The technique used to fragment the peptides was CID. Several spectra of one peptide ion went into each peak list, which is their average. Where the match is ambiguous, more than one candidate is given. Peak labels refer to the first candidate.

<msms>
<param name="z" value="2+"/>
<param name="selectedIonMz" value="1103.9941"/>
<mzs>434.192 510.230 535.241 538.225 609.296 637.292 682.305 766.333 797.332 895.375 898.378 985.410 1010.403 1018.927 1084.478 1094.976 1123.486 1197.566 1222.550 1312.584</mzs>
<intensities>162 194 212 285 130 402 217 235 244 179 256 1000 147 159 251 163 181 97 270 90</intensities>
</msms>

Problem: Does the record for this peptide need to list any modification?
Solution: Yes, it bears oxidation on M3.

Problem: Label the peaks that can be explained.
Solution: y4 at 434.19 | y5 +T at 535.24 | y6 +F at 682.31 | y7 +D at 797.33 | y8 +T at 898.38 | y9 +S at 985.41 | y10 +V at 1084.48 | y11 +L at 1197.57 | y12 +D at 1312.58 | y18++ at 1018.93 | b5 at 538.23 | b6 +V at 637.29 | b7 +E at 766.33 | b8 +E at 895.38 | b9 +D at 1010.40 | b10 +L at 1123.49 | b11 +V at 1222.55 | a5 at 510.23 | a6 at 609.30 | precursor-H2O++ at 1094.98

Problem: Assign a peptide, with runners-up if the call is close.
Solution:
1. GIM(ox)GYVEEDLVSTDFTGDSR (99%)